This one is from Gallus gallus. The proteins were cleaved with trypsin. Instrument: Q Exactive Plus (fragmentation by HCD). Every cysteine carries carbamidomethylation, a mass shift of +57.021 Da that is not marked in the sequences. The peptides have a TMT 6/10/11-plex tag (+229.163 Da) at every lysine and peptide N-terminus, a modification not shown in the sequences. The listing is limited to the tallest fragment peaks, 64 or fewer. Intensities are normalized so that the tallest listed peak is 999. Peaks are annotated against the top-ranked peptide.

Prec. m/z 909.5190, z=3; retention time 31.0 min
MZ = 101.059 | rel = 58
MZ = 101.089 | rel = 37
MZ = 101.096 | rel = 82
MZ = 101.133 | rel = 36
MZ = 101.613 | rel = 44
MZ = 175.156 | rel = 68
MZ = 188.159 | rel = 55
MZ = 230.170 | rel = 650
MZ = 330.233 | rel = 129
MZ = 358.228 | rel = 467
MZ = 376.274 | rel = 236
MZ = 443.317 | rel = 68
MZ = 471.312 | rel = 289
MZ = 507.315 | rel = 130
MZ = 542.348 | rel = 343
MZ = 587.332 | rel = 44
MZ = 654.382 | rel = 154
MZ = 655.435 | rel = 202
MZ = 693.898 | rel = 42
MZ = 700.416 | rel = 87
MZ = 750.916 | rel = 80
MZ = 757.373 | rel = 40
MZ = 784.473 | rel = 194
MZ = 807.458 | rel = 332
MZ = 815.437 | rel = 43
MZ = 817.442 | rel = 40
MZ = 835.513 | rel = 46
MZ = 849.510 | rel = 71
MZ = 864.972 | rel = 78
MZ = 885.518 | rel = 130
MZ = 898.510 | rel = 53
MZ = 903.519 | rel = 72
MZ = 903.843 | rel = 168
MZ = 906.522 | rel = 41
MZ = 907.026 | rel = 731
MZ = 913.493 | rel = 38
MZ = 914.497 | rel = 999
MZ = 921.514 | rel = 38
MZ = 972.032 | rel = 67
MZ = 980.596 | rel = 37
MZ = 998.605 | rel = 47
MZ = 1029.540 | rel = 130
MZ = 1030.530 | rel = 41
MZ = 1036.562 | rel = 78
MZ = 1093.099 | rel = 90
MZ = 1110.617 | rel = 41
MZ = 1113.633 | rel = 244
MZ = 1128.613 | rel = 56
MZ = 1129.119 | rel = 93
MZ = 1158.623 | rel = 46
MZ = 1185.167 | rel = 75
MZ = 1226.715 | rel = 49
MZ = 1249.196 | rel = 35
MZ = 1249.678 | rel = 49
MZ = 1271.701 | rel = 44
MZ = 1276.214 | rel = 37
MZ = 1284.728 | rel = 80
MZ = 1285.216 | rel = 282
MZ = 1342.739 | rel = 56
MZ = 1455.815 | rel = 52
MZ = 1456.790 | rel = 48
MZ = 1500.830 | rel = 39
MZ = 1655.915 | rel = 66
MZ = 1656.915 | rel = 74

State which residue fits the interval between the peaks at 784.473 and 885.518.
A difference of 101.045 is observed; it matches threonine (T), residue mass 101.048.

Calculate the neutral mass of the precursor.
2725.535 Da [(m/z − 1.00728) × 3].

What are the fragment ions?
- y(1) +K, 376.274
- y(2) +M, 507.315
- y(3) +F, 654.382
- y(4) +Y, 817.442
- y(5) +P, 914.497
- y(7)++ +KD, 693.898
- y(8) +N, 1500.830
- y(8)++, 750.916
- y(9)++ +I, 807.458
- y(10)++ +D, 864.972
- y(11)++ +I, 921.514
- y(12)++ +T, 972.032
- y(13)++ +E, 1036.562
- y(14)++ +L, 1093.099
- y(15)++ +A, 1128.613
- y(16)++ +L, 1185.167
- b(1) +Q, 358.228
- b(2) +L, 471.312
- b(3) +A, 542.348
- b(4) +L, 655.435
- b(5) +E, 784.473
- b(6) +T, 885.518
- b(7) +I, 998.605
- b(8) +D, 1113.633
- b(9) +I, 1226.715
- b(11)++ +NK, 849.510
- b(12)++ +D, 907.026
- b(15)++ +PYF, 1110.617
- b(7)-H2O, 980.596
- b(12)-NH3++, 898.510
- a(1), 330.233
- a(2), 443.317
- precursor-H2O+++, 903.519
- precursor-NH3+++, 903.843
- internal NKD, 587.332
- internal DINK, 700.416
- intact tag, 230.170
- y(15)++ 13C, 1129.119

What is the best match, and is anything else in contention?
QLALETIDINKDPYFMK
Probability correct: 0.99
Also possible: none in contention

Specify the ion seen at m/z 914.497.
Peak at m/z 914.497, assigned y(5): the last 5 residues (PYFMK), charge 1+.

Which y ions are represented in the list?
y1, y2, y3, y4, y5, y7, y8, y9, y10, y11, y12, y13, y14, y15 and y16.

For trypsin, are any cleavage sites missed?
1 skipped, after K11.

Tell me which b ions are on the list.
b1, b2, b3, b4, b5, b6, b7, b8, b9, b11, b12 and b15.